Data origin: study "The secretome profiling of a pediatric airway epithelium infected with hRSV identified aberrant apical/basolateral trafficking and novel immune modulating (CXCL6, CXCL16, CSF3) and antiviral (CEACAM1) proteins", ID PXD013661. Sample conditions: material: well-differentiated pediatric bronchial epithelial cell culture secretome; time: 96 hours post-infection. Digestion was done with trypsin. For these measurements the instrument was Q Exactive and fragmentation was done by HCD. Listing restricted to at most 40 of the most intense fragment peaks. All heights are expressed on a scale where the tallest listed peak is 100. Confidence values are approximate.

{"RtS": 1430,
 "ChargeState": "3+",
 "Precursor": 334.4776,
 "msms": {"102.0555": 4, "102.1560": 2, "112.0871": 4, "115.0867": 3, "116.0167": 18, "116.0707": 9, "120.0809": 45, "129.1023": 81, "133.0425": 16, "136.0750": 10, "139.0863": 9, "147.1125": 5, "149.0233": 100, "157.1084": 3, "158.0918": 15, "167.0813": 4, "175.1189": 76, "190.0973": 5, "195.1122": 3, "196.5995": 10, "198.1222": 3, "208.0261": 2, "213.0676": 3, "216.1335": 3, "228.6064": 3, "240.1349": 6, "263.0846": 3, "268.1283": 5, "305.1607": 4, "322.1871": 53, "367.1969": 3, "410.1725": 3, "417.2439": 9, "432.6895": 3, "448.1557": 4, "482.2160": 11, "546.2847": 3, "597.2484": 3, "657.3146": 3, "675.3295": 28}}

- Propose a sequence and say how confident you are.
  * M[Oxidation]KEDC[Carbamidomethyl]FR [good]

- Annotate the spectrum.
  y1 at 175.1189, y2 at 322.1871, imm(F) at 120.0809, imm(C(cam)) at 133.0425, y1-NH3 at 158.0918, y3 at 482.2160, y2-NH3 at 305.1607, imm(R-NH3) at 112.0871, imm(E) at 102.0555, y4 at 597.2484, y1-H2O at 157.1084

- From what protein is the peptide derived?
  Dipeptidyl peptidase 1 (CTSC, P53634), residues 333 to 339.

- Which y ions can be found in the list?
  y1, y2, y3 and y4.

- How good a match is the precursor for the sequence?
  The expected m/z is 334.4775, making the error +0.3 ppm.